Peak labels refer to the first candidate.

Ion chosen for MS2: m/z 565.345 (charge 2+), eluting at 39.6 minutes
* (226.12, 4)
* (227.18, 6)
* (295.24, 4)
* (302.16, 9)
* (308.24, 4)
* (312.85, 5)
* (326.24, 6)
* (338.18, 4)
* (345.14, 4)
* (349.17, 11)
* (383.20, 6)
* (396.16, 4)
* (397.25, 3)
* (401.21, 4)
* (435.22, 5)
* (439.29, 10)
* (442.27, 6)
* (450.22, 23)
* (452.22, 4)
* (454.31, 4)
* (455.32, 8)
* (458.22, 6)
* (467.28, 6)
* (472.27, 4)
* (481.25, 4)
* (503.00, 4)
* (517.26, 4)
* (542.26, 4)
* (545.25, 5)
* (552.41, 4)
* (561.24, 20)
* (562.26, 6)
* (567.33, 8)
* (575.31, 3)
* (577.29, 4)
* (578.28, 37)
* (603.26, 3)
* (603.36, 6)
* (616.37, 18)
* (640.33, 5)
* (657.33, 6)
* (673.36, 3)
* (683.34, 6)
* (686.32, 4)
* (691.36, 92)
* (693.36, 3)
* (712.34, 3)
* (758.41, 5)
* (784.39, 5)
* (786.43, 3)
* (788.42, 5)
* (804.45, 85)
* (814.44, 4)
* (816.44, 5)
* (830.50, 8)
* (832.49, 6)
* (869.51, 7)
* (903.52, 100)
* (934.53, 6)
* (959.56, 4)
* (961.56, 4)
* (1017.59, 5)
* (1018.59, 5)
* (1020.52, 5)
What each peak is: 349.17: y3, 450.22: y4, 578.28: y5, 691.36: y6, 804.45: y7, 903.52: y8, 227.18: b2, 326.24: b3, 552.41: b5
Hits:
1) LLVLLQTDSK | 99%
Modified residues: none; Calculated mass: 1128.6754 Da; Intensity explained: 55%; Bond coverage: 6 of 9; Precursor neutral mass: 1128.675 Da; Residues whose order the peaks leave open: D8-K10

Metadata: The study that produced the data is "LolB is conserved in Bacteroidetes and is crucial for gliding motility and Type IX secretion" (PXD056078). This sample is of Flavobacterium johnsoniae origin. The peptides come from proteins digested with trypsin. Instrument | timsTOF Pro.